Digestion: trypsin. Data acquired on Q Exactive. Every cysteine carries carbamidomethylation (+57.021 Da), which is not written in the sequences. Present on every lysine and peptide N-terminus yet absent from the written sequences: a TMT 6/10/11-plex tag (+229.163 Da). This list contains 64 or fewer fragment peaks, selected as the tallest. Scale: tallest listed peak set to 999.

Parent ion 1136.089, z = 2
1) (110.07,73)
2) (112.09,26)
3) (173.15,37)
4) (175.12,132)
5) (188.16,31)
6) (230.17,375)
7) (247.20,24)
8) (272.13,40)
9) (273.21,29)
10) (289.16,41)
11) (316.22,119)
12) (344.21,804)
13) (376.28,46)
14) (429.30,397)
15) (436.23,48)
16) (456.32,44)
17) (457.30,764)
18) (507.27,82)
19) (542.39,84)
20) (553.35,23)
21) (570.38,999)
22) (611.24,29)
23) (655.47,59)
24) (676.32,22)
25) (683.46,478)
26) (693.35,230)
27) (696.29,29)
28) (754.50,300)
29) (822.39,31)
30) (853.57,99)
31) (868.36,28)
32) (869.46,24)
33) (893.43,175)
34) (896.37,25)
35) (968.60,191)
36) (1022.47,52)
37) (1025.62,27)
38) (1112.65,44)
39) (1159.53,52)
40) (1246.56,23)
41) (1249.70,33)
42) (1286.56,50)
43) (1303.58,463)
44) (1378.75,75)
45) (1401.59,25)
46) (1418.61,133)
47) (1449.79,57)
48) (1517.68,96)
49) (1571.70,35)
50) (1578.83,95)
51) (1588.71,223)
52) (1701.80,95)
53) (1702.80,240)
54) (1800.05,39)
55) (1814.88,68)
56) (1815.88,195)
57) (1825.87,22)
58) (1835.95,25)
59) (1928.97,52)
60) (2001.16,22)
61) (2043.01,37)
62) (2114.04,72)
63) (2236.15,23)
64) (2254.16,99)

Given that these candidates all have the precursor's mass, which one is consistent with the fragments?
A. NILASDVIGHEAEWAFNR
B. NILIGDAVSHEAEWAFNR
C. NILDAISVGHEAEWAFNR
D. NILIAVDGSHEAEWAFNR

D
How many b and y ions match? 20 for A, 24 for B, 20 for C and 30 for D.

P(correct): 99%
What each peak is:
110.07: H immonium
112.09: R-NH3 immonium
175.12: y1+
230.17: tag ion
272.13: y2-NH3+
289.16: y2+
316.22: a1+
344.21: b1+
429.30: a2+
436.23: y3+
457.30: b2+
507.27: y4+
542.39: a3+
553.35: b3-NH3+
570.38: b3+
655.47: a4+
676.32: y5-NH3+
683.46: b4+
693.35: y5+
754.50: b5+
822.39: y6+
853.57: b6+
893.43: y7+
968.60: b7+
1022.47: y8+
1025.62: b8+
1112.65: b9+
1159.53: y9+
1246.56: y10+
1249.70: b10+
1286.56: y11-NH3+
1303.58: y11+
1378.75: b11+
1401.59: y12-NH3+
1418.61: y12+
1449.79: b12+
1517.68: y13+
1578.83: b13+
1588.71: y14+
1701.80: y15+
1814.88: y16+
1835.95: b15+